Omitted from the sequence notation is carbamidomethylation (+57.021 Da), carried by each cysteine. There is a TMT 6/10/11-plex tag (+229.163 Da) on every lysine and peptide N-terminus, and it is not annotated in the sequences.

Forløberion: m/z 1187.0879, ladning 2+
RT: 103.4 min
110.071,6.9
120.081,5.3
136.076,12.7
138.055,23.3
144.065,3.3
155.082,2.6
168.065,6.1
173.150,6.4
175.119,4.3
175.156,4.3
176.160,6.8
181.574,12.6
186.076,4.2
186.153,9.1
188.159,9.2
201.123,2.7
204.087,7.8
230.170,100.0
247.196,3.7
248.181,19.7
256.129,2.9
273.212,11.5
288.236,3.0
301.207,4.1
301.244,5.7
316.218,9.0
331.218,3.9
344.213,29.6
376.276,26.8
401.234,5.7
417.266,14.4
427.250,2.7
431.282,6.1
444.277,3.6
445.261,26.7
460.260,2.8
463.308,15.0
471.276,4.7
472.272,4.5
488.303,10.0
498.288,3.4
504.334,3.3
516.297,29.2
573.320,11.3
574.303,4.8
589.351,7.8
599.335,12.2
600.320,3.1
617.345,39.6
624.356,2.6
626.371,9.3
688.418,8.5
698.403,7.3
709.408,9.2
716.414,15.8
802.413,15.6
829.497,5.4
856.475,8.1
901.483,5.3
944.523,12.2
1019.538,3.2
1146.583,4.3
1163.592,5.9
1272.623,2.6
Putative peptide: NTATVLDSDGSYFM[Oxidation]YSK, probability 99%
PTMs: oxidation on M14; Neutral mass: 2372.161 Da
Fragment assignments: 120.081 -> immonium F; 136.076 -> immonium Y; 201.123 -> int(TV); 230.170 -> cleaved tag; 316.218 -> a1; 344.213 -> b1; 376.276 -> y1; 417.266 -> a2; 427.250 -> b2-H2O; 445.261 -> b2; 463.308 -> y2; 488.303 -> a3; 498.288 -> b3-H2O; 516.297 -> b3; 589.351 -> a4; 599.335 -> b4-H2O; 600.320 -> b4-NH3; 617.345 -> b4; 626.371 -> y3; 688.418 -> a5; 698.403 -> b5-H2O; 709.408 -> y4-CH4SO; 716.414 -> b5; 829.497 -> b6; 856.475 -> y5-CH4SO; 944.523 -> b7; 1019.538 -> y6-CH4SO; 1146.583 -> b9; 1163.592 -> y8-CH4SO; 1272.623 -> b11-H2O

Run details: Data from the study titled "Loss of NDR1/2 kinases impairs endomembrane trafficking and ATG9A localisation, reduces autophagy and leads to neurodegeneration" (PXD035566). Sample from Mus musculus. Proteolysis was carried out with trypsin. Tandem mass spectra were obtained on Orbitrap Eclipse by means of HCD fragmentation.